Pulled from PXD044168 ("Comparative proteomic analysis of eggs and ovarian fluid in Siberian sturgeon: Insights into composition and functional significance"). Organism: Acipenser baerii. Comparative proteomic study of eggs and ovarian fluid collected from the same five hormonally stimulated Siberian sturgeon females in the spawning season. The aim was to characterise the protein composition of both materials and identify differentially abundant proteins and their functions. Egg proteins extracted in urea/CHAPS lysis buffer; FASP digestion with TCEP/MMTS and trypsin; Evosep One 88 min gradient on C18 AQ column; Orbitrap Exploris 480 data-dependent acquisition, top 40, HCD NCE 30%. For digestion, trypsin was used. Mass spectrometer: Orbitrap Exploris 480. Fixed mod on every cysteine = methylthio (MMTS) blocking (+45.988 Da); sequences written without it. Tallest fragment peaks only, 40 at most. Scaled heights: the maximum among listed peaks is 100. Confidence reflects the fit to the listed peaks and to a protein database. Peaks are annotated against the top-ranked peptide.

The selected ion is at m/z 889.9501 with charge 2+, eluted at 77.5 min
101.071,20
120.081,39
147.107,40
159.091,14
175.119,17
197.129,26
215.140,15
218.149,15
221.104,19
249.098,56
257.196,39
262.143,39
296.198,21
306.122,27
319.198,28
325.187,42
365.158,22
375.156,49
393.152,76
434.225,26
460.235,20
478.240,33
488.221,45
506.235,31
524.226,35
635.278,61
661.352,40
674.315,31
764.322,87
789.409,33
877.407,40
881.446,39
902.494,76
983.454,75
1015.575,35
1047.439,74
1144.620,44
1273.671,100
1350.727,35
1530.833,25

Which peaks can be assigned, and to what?
y2 +AK (218.149) | y3 +T (319.198) | y4 +D (434.225) | y6 +NI (661.352) | y7 +Q (789.409) | y8 +L (902.494) | y9 +I (1015.575) | y10 +E (1144.620) | y11 +E (1273.671) | b2 +[Gln->pyro-Glu]-QH (249.098) | b3 +G (306.122) | b4 +S (393.152) | b5 +I (506.235) | b6 +E (635.278) | b7 +E (764.322) | b8 +I (877.407) | b5-18 (488.221) | a2 (221.104) | a4 (365.158) | a5 (478.240) | imm(Q) (101.071)

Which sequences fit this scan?
[Gln->pyro-Glu]-QHGSIEEILQNIDTAK
P(correct): 99%

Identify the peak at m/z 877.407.
m/z 877.407 is identified as b8, representing the first 8 residues (QHGSIEEI), charge 1+.